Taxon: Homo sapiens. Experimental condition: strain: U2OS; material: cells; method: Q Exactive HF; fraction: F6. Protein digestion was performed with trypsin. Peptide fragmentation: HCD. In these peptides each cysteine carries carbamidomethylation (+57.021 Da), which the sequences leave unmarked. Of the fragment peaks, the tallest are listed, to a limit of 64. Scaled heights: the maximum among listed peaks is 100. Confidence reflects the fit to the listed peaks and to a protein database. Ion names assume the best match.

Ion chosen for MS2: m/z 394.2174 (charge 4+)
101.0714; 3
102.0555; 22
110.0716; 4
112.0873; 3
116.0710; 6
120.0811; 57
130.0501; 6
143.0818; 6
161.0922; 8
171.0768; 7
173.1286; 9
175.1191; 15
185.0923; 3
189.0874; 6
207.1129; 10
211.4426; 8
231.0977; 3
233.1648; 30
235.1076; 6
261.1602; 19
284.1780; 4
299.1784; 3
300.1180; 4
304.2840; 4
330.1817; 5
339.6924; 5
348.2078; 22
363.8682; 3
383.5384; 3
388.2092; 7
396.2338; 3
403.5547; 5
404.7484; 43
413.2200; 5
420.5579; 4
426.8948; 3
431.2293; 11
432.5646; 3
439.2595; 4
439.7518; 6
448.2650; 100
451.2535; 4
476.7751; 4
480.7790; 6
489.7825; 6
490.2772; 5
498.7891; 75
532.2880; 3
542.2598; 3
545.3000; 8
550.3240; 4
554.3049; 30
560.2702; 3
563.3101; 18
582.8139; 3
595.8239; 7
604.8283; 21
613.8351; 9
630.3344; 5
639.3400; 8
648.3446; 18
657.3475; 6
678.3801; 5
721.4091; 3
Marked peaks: 101.0714 immonium Q, 102.0555 immonium E, 110.0716 immonium H, 112.0873 immonium R-NH3, 120.0811 immonium F, 161.0922 ST-CO internal, 171.0768 ST-H2O internal, 175.1191 y1, 189.0874 ST internal, 207.1129 FS-CO internal, 231.0977 TE internal, 233.1648 a2, 235.1076 FS internal, 261.1602 b2, 284.1780 y4^2+, 299.1784 y7^3+, 330.1817 b3-H2O, 339.6924 y5-NH3^2+, 348.2078 y5^2+, 396.2338 y6-NH3^2+, 404.7484 y6^2+, 431.2293 b4-H2O, 439.2595 y7-H2O^2+, 439.7518 y7-NH3^2+, 448.2650 y7^2+, 451.2535 y3-NH3, 489.7825 y8-H2O^2+, 490.2772 y8-NH3^2+, 498.7891 y8^2+, 550.3240 y4-NH3, 554.3049 y9-H2O^2+, 560.2702 b5-H2O, 563.3101 y9^2+, 604.8283 y10-H2O^2+, 613.8351 y10^2+, 648.3446 y11-H2O^2+, 657.3475 y11^2+, 678.3801 y5-NH3
Hits:
* LFSTETSLQVHRR	0.99
Modified residues: none
Elemental formula: C68H112N22O21
Calculated mass: 1572.8372 Da
Precursor error: +2.1 ppm
Intensity explained: 83%
Cleavages seen: 9 of 12
Species: Homo sapiens
Measured neutral mass: 1572.840 Da